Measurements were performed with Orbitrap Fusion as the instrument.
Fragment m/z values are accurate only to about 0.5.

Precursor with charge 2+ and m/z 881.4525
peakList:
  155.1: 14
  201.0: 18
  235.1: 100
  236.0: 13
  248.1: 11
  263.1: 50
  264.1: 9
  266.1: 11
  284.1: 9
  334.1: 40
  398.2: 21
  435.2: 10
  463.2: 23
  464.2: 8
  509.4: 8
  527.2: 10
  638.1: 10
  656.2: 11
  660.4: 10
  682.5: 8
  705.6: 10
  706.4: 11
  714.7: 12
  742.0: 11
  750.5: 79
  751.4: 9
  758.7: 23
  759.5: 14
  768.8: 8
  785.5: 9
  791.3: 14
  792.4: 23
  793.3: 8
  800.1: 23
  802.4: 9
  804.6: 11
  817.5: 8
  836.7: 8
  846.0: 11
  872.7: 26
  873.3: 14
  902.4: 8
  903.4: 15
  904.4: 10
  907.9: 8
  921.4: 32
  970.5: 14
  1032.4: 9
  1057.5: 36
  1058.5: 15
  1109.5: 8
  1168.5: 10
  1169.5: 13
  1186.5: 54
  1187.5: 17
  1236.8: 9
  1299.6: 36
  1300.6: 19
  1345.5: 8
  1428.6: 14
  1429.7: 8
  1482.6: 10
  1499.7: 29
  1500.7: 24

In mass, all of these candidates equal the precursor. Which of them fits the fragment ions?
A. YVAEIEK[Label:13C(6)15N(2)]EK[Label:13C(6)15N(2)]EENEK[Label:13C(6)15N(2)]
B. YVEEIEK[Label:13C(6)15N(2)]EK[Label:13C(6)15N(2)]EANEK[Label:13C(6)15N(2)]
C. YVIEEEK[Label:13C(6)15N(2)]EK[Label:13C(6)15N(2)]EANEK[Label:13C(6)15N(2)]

Answer: A
b and y ions matched in the spectrum: 22 for A, 9 for B and 9 for C.

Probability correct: 99%
Annotated peaks:
ion	m/z
y1	155.1
y2	284.1
y3	398.2
y4	527.2
y5	656.2
y6	792.4
y7	921.4
y8	1057.5
y9	1186.5
y10	1299.6
y11	1428.6
y12	1499.7
y12++	750.5
y13++	800.1
b2	263.1
b3	334.1
b4	463.2
b8	970.5
y2-H2O	266.1
y7-H2O	903.4
y9-H2O	1168.5
y9-NH3	1169.5
a2	235.1
a4	435.2
precursor-H2O++	872.7
b4 M+1	464.2
y6 M+1	793.3
y8 M+1	1058.5
y9 M+1	1187.5
y10 M+1	1300.6
y11 M+1	1429.7
y12 M+1	1500.7